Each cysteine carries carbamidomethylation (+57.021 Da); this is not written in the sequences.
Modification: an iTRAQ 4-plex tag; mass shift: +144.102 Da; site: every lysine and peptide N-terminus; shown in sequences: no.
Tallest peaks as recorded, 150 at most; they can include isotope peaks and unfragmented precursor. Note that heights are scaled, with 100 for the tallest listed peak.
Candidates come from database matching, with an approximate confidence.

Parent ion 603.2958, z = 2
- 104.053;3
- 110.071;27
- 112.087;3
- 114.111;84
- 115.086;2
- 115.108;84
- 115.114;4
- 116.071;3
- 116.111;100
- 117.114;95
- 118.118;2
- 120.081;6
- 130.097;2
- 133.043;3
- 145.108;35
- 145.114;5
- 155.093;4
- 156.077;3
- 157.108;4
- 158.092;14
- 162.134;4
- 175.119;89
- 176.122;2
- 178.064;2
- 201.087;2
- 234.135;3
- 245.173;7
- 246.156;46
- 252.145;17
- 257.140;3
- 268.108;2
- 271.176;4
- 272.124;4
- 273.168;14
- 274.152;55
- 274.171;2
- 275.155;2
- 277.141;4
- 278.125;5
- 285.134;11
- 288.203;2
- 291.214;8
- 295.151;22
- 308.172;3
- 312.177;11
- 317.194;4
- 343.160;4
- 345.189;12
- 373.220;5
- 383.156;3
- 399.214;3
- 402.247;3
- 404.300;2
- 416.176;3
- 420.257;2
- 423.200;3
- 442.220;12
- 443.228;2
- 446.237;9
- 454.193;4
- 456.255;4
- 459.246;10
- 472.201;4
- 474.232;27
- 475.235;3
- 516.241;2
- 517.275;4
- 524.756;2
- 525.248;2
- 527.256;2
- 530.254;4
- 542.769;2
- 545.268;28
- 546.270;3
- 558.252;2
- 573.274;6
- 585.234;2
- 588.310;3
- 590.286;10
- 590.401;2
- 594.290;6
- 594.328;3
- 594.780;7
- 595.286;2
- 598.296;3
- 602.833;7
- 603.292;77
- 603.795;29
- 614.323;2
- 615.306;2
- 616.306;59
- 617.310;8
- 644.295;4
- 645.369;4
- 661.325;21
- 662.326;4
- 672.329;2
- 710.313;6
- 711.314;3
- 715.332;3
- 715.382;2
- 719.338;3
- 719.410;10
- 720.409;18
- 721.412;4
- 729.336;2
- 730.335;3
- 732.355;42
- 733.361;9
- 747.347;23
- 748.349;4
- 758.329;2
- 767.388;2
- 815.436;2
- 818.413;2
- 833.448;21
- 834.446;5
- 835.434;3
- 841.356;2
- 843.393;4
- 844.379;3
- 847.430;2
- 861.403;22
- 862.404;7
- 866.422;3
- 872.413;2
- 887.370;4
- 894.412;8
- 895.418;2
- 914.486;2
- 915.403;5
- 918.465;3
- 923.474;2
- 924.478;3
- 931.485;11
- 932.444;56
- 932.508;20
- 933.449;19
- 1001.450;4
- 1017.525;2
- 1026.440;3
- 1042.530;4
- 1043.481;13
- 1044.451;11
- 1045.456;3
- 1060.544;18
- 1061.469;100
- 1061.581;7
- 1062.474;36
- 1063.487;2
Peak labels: y1 = 175.119, y2 = 312.177, y3 = 459.246, y4 = 590.286, y5 = 661.325, y6 = 732.355, y7 = 861.403, y8 = 932.444, b1 = 274.152, b2 = 345.189, b3 = 474.232, b4 = 545.268, b5 = 616.306, b6 = 747.347, b7 = 894.412, b8++ = 516.241, y1-H2O = 157.108, y1-NH3 = 158.092, y2-NH3 = 295.151, y3-NH3 = 442.220, y5-NH3 = 644.295, y6-NH3 = 715.332, y7-H2O = 843.393, y7-NH3 = 844.379, b4-H2O = 527.256, b5-H2O = 598.296, b6-H2O = 729.336, a1 = 246.156, a2 = 317.194, a3 = 446.237, a4 = 517.275, a5 = 588.310, a7 = 866.422, p-H2O++ = 594.290, p-NH3++ = 594.780, p++ = 603.292, AE internal = 201.087, FH-CO internal = 257.140, AEA internal = 272.124, FH internal = 285.134, AEAA internal = 343.160, MFH internal = 416.176, imm M = 104.053, imm H = 110.071, imm R-NH3 = 112.087, imm F = 120.081, intact tag = 145.108, tag reporter = 114.111, tag reporter = 115.108, tag reporter = 115.114, tag reporter = 116.111, tag reporter = 117.114, tag reporter 13C = 118.118, y1 13C = 176.122, b1 13C = 275.155, b3 13C = 475.235, b4 13C = 546.270, p-NH3++ 13C = 595.286, p++ 13C = 603.795, b5 13C = 617.310, y5 13C = 662.326, y6 13C = 733.361, b6 13C = 748.349, y7 13C = 862.404, b7 13C = 895.418, y8 13C = 933.449
Peptide: EAEAAMFHR
Probability correct: 0.99
Modified residues: only the fixed ones; Elemental formula: C49[13C]3H80N15[15N]O15S; Matched intensity: 71%; Backbone bonds with an ion: 8 of 8; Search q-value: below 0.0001; Source protein: Isoform M1 of Pyruvate kinase PKM (Pkm, P52480-2); Residues: 384-392; Observed mass: 1204.577 Da

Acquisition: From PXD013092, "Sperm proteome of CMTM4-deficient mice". Sampled organism(s): Mus musculus. Conditions of this sample: material: sperm; itraq mix: Cmtm4 knockout and wild type. The sample was digested using trypsin. Analysis was carried out on Q Exactive.